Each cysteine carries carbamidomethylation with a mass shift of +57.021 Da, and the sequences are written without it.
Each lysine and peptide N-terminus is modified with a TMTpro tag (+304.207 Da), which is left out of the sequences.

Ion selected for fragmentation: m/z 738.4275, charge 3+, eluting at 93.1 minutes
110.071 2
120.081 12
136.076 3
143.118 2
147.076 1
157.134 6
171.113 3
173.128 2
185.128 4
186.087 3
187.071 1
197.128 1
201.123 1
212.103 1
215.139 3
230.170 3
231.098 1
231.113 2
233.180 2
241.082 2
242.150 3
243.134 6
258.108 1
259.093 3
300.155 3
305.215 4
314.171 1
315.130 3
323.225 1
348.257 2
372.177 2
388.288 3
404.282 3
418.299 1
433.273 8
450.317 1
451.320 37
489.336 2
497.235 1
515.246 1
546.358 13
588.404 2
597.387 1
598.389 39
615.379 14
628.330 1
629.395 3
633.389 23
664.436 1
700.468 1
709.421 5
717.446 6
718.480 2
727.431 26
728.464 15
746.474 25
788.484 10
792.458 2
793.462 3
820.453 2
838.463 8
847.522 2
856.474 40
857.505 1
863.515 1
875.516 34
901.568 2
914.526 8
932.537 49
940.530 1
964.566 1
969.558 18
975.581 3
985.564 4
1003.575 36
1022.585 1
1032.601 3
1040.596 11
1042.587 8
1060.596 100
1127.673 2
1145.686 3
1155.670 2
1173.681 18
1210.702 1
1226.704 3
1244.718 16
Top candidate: QLSLEGAGLAIEEFK [firm]
Monoisotopic mass: 2212.2600 Da
Backbone bonds with an ion: 14 of 14
Protein's organism: Rattus norvegicus
What each peak is:
y1 451.320
y2 598.389
y3 727.431
y4 856.474
y5 969.558
y6 1040.596
y8 1210.702
b1 433.273
b2 546.358
b3 633.389
b4 746.474
b5 875.516
b6 932.537
b7 1003.575
b8 1060.596
b9 1173.681
b10 1244.718
y3-H2O 709.421
y4-H2O 838.463
y6-H2O 1022.585
b3-H2O 615.379
b4-H2O 728.464
b5-H2O 857.505
b6-H2O 914.526
b7-H2O 985.564
b8-H2O 1042.587
b9-H2O 1155.670
b10-H2O 1226.704
a4 718.480
a5 847.522
a7 975.581
a8 1032.601
a9 1145.686
internal-GL-CO 143.118
internal-LA-CO 157.134
internal-GL 171.113
internal-LS-CO 173.128
internal-LA 185.128
internal-GAG 186.087
internal-EG 187.071
internal-LS 201.123
internal-LE-CO 215.139
internal-EE-CO 231.098
internal-EE-H2O 241.082
internal-AGL 242.150
internal-LE 243.134
internal-EGA 258.108
internal-EE 259.093
internal-LEG 300.155
internal-AIE 314.171
internal-EGAG 315.130
internal-IEE 372.177
Imm-F 120.081
cleaved tag 305.215

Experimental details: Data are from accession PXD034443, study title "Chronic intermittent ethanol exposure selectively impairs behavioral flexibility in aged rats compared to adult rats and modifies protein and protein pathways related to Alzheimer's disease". Taxon: Rattus norvegicus. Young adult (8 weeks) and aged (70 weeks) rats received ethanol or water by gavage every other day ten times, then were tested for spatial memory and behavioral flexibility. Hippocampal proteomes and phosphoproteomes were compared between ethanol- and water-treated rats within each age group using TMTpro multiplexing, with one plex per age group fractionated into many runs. Experimental condition: material: hippocampus; time: aged (70 weeks old at start); tmt mix: ethanol gavage and water gavage rats; fraction: 3. Protease used: trypsin. For these measurements the instrument was Q Exactive HF.